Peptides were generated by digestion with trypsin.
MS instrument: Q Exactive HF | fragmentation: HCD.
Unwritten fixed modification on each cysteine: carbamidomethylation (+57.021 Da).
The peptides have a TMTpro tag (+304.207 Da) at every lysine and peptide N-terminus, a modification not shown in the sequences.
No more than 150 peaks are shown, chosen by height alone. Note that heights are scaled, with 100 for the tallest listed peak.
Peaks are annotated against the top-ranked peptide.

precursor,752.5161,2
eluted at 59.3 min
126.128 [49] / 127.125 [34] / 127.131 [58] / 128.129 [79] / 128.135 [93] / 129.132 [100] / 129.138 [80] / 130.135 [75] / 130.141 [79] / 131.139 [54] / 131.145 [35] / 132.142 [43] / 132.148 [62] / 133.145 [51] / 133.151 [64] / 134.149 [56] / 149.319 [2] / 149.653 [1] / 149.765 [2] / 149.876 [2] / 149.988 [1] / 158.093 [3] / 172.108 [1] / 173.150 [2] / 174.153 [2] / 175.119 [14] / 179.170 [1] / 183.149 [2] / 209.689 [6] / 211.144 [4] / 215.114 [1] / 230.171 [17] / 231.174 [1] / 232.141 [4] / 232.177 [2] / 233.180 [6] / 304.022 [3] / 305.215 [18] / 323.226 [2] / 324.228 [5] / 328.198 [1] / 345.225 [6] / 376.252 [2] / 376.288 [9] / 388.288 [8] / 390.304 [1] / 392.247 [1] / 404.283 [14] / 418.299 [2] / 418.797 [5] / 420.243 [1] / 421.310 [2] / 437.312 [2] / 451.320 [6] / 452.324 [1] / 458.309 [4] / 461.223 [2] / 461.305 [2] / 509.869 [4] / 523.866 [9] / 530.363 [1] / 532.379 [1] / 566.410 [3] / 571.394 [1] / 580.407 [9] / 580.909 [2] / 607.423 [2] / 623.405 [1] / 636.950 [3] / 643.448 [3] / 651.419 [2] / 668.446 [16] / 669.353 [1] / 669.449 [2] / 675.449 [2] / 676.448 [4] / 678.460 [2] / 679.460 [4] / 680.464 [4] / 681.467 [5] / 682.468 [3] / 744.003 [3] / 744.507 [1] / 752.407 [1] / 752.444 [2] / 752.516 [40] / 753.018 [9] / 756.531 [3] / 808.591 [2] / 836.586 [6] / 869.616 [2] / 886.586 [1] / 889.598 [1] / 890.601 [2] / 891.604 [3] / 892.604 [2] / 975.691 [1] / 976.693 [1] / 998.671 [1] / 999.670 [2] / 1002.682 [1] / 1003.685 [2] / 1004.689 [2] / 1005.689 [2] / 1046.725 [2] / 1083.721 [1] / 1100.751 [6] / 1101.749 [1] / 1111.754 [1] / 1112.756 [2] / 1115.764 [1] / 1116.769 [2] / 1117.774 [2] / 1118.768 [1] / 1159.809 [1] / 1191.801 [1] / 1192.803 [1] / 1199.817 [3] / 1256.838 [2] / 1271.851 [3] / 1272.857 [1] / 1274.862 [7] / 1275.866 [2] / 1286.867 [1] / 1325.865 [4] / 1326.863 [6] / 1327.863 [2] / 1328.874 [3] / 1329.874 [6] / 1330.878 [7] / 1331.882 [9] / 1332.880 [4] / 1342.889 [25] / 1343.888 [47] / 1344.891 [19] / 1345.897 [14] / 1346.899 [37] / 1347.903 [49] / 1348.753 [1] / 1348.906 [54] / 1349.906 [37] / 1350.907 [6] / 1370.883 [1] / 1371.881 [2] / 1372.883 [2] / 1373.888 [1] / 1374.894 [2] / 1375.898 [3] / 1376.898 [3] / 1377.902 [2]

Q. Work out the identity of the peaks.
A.
175.119,y1
232.141,y2
345.225,y3
458.309,y4
571.394,y5
668.446,y6
1100.751,y7
404.283,b1
836.586,b2
1046.725,b4
523.866,b4++
1159.809,b5
580.407,b5++
636.950,b6++
158.093,y1-NH3
215.114,y2-NH3
328.198,y3-NH3
651.419,y6-NH3
1083.721,y7-NH3
376.288,a1
808.591,a2
744.003,precursor-NH3++
752.516,precursor++
324.228,int PII
437.312,int PIII
643.448,int KPI
756.531,int KPII
305.215,cleaved tag
126.128,tag reporter
127.125,tag reporter
127.131,tag reporter
128.129,tag reporter
128.135,tag reporter
129.132,tag reporter
129.138,tag reporter
130.135,tag reporter
130.141,tag reporter
131.139,tag reporter
131.145,tag reporter
132.142,tag reporter
132.148,tag reporter
133.145,tag reporter
133.151,tag reporter
134.149,tag reporter
580.909,b5++ isotope
669.449,y6 isotope
744.507,precursor-NH3++ isotope
753.018,precursor++ isotope
1101.749,y7 isotope

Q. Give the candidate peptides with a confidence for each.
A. VKPIIIGR
Confidence: very strong

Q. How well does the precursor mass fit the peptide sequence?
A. Calculated m/z: 752.5152; error: +1.3 ppm.

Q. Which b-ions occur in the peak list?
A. b1, b2, b4, b5 and b6.